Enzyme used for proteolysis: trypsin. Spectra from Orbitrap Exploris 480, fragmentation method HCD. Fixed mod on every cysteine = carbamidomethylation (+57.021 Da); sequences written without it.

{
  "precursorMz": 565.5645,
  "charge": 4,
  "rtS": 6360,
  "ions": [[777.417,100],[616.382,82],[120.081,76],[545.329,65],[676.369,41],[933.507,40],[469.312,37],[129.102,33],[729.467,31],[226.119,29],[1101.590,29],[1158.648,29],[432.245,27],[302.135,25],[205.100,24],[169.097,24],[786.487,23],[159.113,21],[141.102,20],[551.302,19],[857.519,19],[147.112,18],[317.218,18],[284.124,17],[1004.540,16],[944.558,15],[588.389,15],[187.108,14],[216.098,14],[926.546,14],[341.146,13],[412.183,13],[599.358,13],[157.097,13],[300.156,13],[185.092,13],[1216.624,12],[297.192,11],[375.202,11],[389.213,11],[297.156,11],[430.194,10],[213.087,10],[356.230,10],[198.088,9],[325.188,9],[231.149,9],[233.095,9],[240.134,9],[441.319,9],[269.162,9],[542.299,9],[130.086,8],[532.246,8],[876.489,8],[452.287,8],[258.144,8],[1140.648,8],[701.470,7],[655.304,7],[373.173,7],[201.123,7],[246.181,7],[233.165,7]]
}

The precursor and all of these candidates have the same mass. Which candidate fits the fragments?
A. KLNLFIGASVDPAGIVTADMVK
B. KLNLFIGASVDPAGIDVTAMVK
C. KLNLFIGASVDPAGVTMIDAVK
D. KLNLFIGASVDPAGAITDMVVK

Answer: C (KLNLFIGASVDPAGVTMIDAVK).

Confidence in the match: 99%
Peaks accounted for: 120.081 (Imm-F), 129.102 (y1-H2O), 130.086 (y1-NH3), 141.102 (internal PA-CO), 147.112 (y1), 157.097 (internal GV), 159.113 (y3^2+), 169.097 (internal PA), 185.092 (internal DP-CO), 187.108 (internal SV), 198.088 (internal GAS-H2O), 201.123 (internal VT), 205.100 (internal TM-CO), 213.087 (internal DP), 216.098 (internal GAS), 226.119 (internal PAG), 233.095 (internal TM), 240.134 (internal ASV-H2O), 246.181 (y2), 258.144 (internal ASV), 284.124 (internal DPA), 300.156 (internal IDA), 302.135 (internal SVD), 317.218 (y3), 325.188 (internal PAGV), 341.146 (internal DPAG), 356.230 (b3), 373.173 (internal ASVD), 375.202 (internal NLF), 389.213 (y7^2+), 432.245 (y4), 441.319 (a4), 452.287 (b4-NH3), 469.312 (b4), 542.299 (y11-H2O^2+), 545.329 (y5), 551.302 (y11^2+), 588.389 (a5), 599.358 (b5-NH3), 616.382 (b5), 676.369 (y6), 701.470 (a6), 729.467 (b6), 777.417 (y7), 786.487 (b7), 857.519 (b8), 876.489 (y8), 926.546 (b9-H2O), 933.507 (y9), 944.558 (b9), 1004.540 (y10), 1101.590 (y11), 1140.648 (b11-H2O), 1158.648 (b11), 1216.624 (y12)